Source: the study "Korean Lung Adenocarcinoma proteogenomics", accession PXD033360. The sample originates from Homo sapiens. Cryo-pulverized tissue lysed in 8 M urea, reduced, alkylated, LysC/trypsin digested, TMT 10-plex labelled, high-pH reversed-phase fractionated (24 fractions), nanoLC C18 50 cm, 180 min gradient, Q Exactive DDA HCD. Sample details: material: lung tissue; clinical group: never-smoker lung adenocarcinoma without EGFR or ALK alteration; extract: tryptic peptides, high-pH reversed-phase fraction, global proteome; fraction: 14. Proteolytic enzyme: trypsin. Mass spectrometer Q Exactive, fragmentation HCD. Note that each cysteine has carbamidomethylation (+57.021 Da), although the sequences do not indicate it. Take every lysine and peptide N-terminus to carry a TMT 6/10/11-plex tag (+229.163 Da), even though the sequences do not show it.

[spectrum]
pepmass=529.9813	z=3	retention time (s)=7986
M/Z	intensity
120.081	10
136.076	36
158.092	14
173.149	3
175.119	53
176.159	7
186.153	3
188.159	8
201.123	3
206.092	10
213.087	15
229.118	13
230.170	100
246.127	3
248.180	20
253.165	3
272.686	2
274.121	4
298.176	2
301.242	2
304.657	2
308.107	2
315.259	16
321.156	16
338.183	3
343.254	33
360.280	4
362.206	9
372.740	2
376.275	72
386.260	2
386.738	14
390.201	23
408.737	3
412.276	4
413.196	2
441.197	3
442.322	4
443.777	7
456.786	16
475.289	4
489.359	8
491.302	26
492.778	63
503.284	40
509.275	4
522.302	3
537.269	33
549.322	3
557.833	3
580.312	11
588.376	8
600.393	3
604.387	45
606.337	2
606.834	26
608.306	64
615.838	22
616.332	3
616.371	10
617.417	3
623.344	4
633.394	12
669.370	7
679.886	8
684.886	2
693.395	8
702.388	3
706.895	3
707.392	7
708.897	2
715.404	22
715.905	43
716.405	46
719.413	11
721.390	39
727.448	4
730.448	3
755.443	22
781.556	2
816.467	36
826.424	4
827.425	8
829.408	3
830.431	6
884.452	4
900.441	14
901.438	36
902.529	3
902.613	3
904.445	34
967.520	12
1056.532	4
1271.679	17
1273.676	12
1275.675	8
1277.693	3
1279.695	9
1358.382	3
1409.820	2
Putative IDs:
1. LCLRPDIDK (very high, 99%)
PTMs: only the fixed ones
Molecular formula: C64[13C]8H124N16[15N]2O19S
Matched intensity: 39%
Cleavages seen: 8 of 8
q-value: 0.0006
Protein: 1-phosphatidylinositol 4,5-bisphosphate phosphodiesterase beta-3 (PLCB3, Q01970)
Position in protein: 220-228
Species: Homo sapiens
Precursor neutral mass: 1586.922 Da
Marked peaks:
* 230.170 = whole tag
* 315.259 = a_1
* 343.254 = b_1
* 376.275 = y_1
* 386.738 = b_4 2+
* 408.737 = y_5 2+
* 441.197 = internal PDID
* 475.289 = a_2
* 491.302 = y_2
* 492.778 = b_6 2+
* 503.284 = b_2
* 549.322 = b_7 2+
* 588.376 = a_3
* 604.387 = y_3
* 606.834 = b_8 2+
* 616.371 = b_3
* 623.344 = y_8 2+
* 702.388 = y_4-NH3
* 719.413 = y_4
* 755.443 = b_4-NH3
* 816.467 = y_5
* 967.520 = b_6-NH3